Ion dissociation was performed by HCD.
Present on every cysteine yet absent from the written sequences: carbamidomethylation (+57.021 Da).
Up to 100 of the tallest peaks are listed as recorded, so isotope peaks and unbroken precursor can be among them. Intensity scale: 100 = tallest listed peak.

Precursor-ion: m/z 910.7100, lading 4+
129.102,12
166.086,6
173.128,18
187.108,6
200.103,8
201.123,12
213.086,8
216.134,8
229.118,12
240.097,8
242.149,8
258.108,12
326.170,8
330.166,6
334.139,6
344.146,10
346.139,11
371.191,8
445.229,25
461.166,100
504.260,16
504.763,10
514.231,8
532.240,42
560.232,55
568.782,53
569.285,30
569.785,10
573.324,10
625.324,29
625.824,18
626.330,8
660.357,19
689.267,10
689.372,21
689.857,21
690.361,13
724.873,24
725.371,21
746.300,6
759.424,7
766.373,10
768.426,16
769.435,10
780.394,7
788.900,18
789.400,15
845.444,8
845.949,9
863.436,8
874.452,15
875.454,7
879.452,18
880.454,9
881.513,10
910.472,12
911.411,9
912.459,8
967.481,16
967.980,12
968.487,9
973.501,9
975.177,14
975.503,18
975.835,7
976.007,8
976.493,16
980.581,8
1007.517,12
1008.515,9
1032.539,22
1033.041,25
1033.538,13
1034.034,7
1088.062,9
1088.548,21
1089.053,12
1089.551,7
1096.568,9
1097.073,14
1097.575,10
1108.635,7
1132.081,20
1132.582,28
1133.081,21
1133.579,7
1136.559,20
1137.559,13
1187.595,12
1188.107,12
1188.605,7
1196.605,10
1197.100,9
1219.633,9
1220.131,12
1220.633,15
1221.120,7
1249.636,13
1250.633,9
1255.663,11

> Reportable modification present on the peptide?
No, there is none to report.

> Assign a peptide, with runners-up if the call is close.
KLHEEEIQELQAQIQEQHVQIDVDVSKPDLT
Reliability: very likely
Lower-ranked matches: -

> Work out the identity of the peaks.
187.108  VS internal
200.103  QA internal
201.123  ID-CO internal
213.086  PD internal
216.134  SK internal
229.118  ID internal
240.097  QE-H2O internal
242.149  IQ internal
258.108  QE internal
326.170  PDL internal
330.166  y3-H2O
371.191  EIQ internal
445.229  y4
504.260  b8++
504.763  b8++ iso1
568.782  b9++
569.285  b9++ iso1
569.785  b9++ iso2
573.324  y5
625.324  b10++
625.824  b10++ iso1
626.330  b10++ iso2
660.357  y6
724.873  b12++
725.371  b12++ iso1
759.424  y7
766.373  b6
780.394  b13-NH3++
788.900  b13++
789.400  b13++ iso1
845.444  b14++
845.949  b14++ iso1
874.452  y8
875.454  y8 iso1
879.452  b7
880.454  b7 iso1
967.481  y17-NH3++
967.980  y17-NH3++ iso1
968.487  y17-NH3++ iso2
1007.517  b8
1008.515  b8 iso1
1032.539  y18++
1033.041  y18++ iso1
1033.538  y18++ iso2
1034.034  y18++ iso3
1088.062  y19-NH3++
1088.548  y10
1089.551  y10 iso1
1096.568  y19++
1097.073  y19++ iso1
1097.575  y19++ iso2
1132.081  y20++
1132.582  y20++ iso1
1133.081  y20++ iso2
1133.579  y20++ iso3
1136.559  b9
1137.559  b9 iso1
1187.595  y21-NH3++
1188.107  y21-NH3++ iso1
1188.605  y21-NH3++ iso2
1249.636  b10
1250.633  b10 iso1

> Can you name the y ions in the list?
y4, y5, y6, y7, y8, y10, y18, y19 and y20.